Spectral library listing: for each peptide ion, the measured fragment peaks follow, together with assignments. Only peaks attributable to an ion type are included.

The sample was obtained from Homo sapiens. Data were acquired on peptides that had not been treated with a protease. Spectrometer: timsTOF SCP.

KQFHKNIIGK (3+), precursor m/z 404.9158
430.299  5 [y4]
448.760  5 [b7^2]
524.274  13 [b4-NH3]
525.307  9 [b9-NH3^2]
533.813  8 [b9^2]
544.343  14 [y5]
652.360  7 [b5-NH3]
766.413  7 [b6-NH3]
767.427  4 [b6-NH3 13C]
809.508  19 [y7]
879.492  6 [b7-NH3]
956.572  5 [y8]
1067.605  32 [y9-NH3]
1084.634  27 [y9]
1212.723  100 [prec]
Probability: 99%

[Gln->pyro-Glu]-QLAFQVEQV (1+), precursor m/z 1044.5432
276.136  20 [internal-FQ]
296.163  7 [b3]
347.177  11 [internal-AFQ]
357.178  13 [y3-H2O]
375.196  9 [y3]
415.236  15 [a4]
443.229  36 [b4]
460.255  26 [internal-LAFQ]
474.258  5 [y4]
485.237  5 [internal-QVEQ]
504.245  7 [internal-FQVE]
553.275  3 [b5-H2O]
571.290  100 [b5]
584.301  6 [y5-H2O]
602.314  10 [y5]
642.362  13 [a6]
653.333  3 [b6-NH3]
670.356  87 [b6]
749.381  12 [y6]
782.372  3 [b7-NH3]
799.408  18 [b7]
1026.512  3 [prec-H2O]
Probability: 99%

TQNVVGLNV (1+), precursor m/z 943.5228
230.120  10 [b2]
313.190  16 [internal-NVV]
344.161  51 [b3]
385.218  10 [y4-NH3]
415.231  35 [a4]
426.201  15 [b4-NH3]
443.227  100 [b4]
501.307  47 [y5]
514.300  9 [a5]
524.286  11 [b5-H2O]
525.271  24 [b5-NH3]
542.293  45 [b5]
581.304  9 [b6-H2O]
582.289  23 [b6-NH3]
599.320  43 [b6]
684.408  48 [a7]
694.385  24 [b7-H2O]
695.377  83 [b7-NH3]
712.402  35 [b7]
714.420  13 [y7]
809.427  17 [b8-NH3]
926.516  21 [prec-NH3]
Probability: 99%

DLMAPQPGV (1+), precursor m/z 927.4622
272.164  23 [y3]
323.172  13 [internal-PQP]
360.159  13 [b3]
400.220  7 [y4]
431.198  27 [b4]
497.274  100 [y5]
528.254  3 [b5]
568.309  19 [y6]
628.319  5 [a6]
656.305  18 [b6]
699.351  6 [y7]
810.389  5 [b8]
910.432  18 [prec-NH3]
Probability: 99%

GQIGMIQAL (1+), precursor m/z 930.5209
302.157  19 [internal-IGM]
313.190  15 [y3-H2O]
356.195  15 [b4]
415.240  17 [internal-IGMI]
430.213  26 [internal-QIGM]
444.283  25 [y4]
459.240  23 [a5]
470.209  30 [b5-NH3]
487.235  100 [b5]
572.324  57 [a6]
582.312  16 [b6-H2O]
583.294  34 [b6-NH3]
600.319  76 [b6]
632.348  13 [y6]
711.352  24 [b7-NH3]
728.378  53 [b7]
745.428  15 [y7]
782.392  26 [b8-NH3]
799.416  67 [b8]
913.489  14 [prec-NH3]
Probability: 99%